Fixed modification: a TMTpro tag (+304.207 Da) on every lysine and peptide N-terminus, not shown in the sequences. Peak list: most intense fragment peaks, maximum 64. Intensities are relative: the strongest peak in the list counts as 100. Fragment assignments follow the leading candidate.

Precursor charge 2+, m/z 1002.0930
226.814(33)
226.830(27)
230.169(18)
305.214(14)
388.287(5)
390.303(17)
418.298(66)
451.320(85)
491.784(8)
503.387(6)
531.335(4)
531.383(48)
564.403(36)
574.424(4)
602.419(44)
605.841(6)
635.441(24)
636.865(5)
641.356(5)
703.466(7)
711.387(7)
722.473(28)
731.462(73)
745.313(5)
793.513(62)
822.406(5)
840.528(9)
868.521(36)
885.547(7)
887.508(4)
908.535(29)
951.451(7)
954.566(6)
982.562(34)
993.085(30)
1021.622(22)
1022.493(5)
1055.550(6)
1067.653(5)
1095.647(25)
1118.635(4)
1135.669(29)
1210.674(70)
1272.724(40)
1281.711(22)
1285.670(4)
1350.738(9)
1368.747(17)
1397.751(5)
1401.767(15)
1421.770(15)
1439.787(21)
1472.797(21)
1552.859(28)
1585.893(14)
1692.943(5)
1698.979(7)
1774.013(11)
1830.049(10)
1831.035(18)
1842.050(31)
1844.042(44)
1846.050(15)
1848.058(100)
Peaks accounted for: 451.320 y1 +K, 564.403 y2 +I, 635.441 y3 +A, 722.473 y4 +S, 793.513 y5 +A, 908.535 y6 +D, 1021.622 y7 +L, 1135.669 y8 +N, 1272.724 y9 +H, 636.865 y9++, 1401.767 y10 +E, 1472.797 y11 +A, 1585.893 y12 +L, 418.298 b1 +L, 531.383 b2 +L, 602.419 b3 +A, 731.462 b4 +E, 868.521 b5 +H, 982.562 b6 +N, 491.784 b6++, 1095.647 b7 +L, 1210.674 b8 +D, 605.841 b8++, 1281.711 b9 +A, 641.356 b9++, 1368.747 b10 +S, 1439.787 b11 +A, 1552.859 b12 +I, 1118.635 y8-NH3, 1350.738 b10-H2O, 1421.770 b11-H2O, 711.387 b11-H2O++, 390.303 a1, 503.387 a2, 574.424 a3, 703.466 a4, 840.528 a5, 954.566 a6, 1067.653 a7, 993.085 p-H2O++, 305.214 cleaved tag
Putative peptide: LLAEHNLDASAIK
Estimated probability: 99%
Chemical formula: C77[13C]14H153N19[15N]4O26; Calculated monoisotopic mass: 2002.1708 Da; Intensity explained: 74%; Order not shown by the fragments: none

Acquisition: Digestion of the proteins employed trypsin. Mass spectrometer used: Orbitrap Fusion Lumos.